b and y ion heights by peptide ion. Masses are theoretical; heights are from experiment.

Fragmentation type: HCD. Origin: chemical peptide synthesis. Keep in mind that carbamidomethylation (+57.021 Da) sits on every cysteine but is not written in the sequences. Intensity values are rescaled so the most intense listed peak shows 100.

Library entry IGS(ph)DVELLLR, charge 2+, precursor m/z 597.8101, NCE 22
(171.113 22) (b2+)
(175.119 32) (y1+)
(288.203 47) (y2+)
(338.111 19) (b3+)
(401.287 55) (y3+)
(514.371 48) (y4+)
(552.207 26) (b5+)
(643.414 100) (y5+)
(742.482 20) (y6+)
(857.509 34) (y7+)
(907.417 23) (b8+)
(1020.501 23) (b9+)
(1024.507 18) (y8+)
(1081.529 77) (y9+)

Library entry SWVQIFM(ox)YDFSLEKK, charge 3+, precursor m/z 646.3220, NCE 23
(274.119 48) (b2+)
(275.208 2) (y2+)
(373.187 8) (b3+)
(501.246 2) (b4+)
(614.330 2) (b5+)
(662.318 12) (y10++)
(718.860 15) (y11++)
(751.435 2) (y6+)
(782.889 40) (y12++)
(832.424 100) (y13++)
(1323.629 1) (y10+)

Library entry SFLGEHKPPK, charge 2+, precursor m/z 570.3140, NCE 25
(147.113 5) (y1+)
(235.108 60) (b2+)
(244.166 15) (y2+)
(303.690 1) (y5++)
(341.218 100) (y3+)
(348.192 14) (b3+)
(396.722 17) (y7++)
(405.213 4) (b4+)
(448.735 1) (b8++)
(453.264 79) (y8++)
(469.313 15) (y4+)
(497.261 5) (b9++)
(526.798 14) (y9++)
(534.256 6) (b5+)
(606.372 21) (y5+)
(671.315 17) (b6+)
(735.415 7) (y6+)
(792.436 55) (y7+)
(799.410 70) (b7+)
(896.462 8) (b8+)
(905.520 31) (y8+)

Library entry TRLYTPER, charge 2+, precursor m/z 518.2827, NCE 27
(175.119 88) (y1+)
(258.156 22) (b2+)
(371.240 5) (b3+)
(401.214 20) (y3+)
(502.262 20) (y4+)
(534.303 9) (b4+)
(635.351 39) (b5+)
(665.325 27) (y5+)
(778.409 64) (y6+)
(861.446 100) (b7+)

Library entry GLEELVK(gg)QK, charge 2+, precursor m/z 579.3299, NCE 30
(147.113 12) (y1+)
(171.113 68) (b2+)
(275.171 19) (y2+)
(300.155 25) (b3+)
(365.235 4) (y5++)
(429.198 27) (b4+)
(494.277 10) (y7++)
(517.309 98) (y3+)
(542.282 16) (b5+)
(550.819 5) (y8++)
(616.378 100) (y4+)
(641.350 8) (b6+)
(729.462 69) (y5+)
(858.504 79) (y6+)
(883.488 6) (b7+)
(987.547 61) (y7+)
(1011.547 3) (b8+)

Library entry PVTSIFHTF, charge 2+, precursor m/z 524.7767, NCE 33
(166.086 48) (y1+)
(197.128 100) (b2+)
(267.134 25) (y2+)
(276.134 9) (y4++)
(298.176 21) (b3+)
(376.192 2) (y6++)
(385.208 11) (b4+)
(391.713 19) (b7++)
(404.193 72) (y3+)
(442.237 14) (b8++)
(498.292 14) (b5+)
(551.261 26) (y4+)
(645.361 12) (b6+)
(664.345 10) (y5+)
(751.377 20) (y6+)
(782.420 3) (b7+)
(852.425 91) (y7+)
(951.493 29) (y8+)

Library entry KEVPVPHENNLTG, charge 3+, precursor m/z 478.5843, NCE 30
(177.087 29) (y2+)
(258.145 3) (b2+)
(357.213 16) (b3+)
(454.266 6) (b4+)
(458.748 2) (b8++)
(515.769 14) (b9++)
(553.334 12) (b5+)
(572.791 100) (b10++)
(629.333 16) (b11++)
(650.387 1) (b6+)
(787.446 1) (b7+)

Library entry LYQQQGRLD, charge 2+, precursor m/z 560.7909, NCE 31
(134.045 4) (y1+)
(247.129 9) (y2+)
(277.155 36) (b2+)
(294.659 3) (y5++)
(358.688 2) (y6++)
(403.230 4) (y3+)
(405.213 23) (b3+)
(422.717 14) (y7++)
(437.730 7) (b7++)
(460.251 57) (y4+)
(504.249 13) (y8++)
(533.272 5) (b4+)
(588.310 56) (y5+)
(661.330 4) (b5+)
(716.369 84) (y6+)
(844.427 100) (y7+)
(874.453 7) (b7+)
(1007.490 23) (y8+)

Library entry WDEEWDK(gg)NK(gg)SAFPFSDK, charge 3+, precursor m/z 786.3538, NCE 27
(147.113 12) (y1+)
(262.140 8) (y2+)
(302.114 22) (b2+)
(349.172 15) (y3+)
(431.156 11) (b3+)
(496.240 8) (y4+)
(560.199 5) (b4+)
(570.788 11) (y9++)
(593.293 100) (y5+)
(627.809 7) (y10++)
(740.361 40) (y6+)
(748.878 22) (y11++)
(806.392 26) (y12++)
(811.398 39) (y7+)
(898.430 82) (y8+)
(899.431 46) (y13++)
(963.953 11) (y14++)
(1028.474 28) (y15++)
(1085.987 34) (y16++)
(1140.568 12) (y9+)
(1217.486 8) (b8+)
(1254.611 8) (y10+)

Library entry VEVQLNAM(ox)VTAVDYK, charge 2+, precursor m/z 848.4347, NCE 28
(147.113 15) (y1+)
(229.118 100) (b2+)
(310.176 36) (y2+)
(328.187 28) (b3+)
(425.203 41) (y3+)
(456.245 30) (b4+)
(524.271 19) (y4+)
(569.329 15) (b5+)
(595.309 22) (y5+)
(620.816 5) (y11++)
(683.372 5) (b6+)
(684.845 11) (y12++)
(696.356 37) (y6+)
(734.379 11) (y13++)
(754.409 8) (b7+)
(795.425 19) (y7+)
(901.445 6) (b8+)
(942.460 29) (y8+)
(1013.497 41) (y9+)
(1127.540 94) (y10+)
(1240.624 62) (y11+)
(1368.683 22) (y12+)
(1467.751 6) (y13+)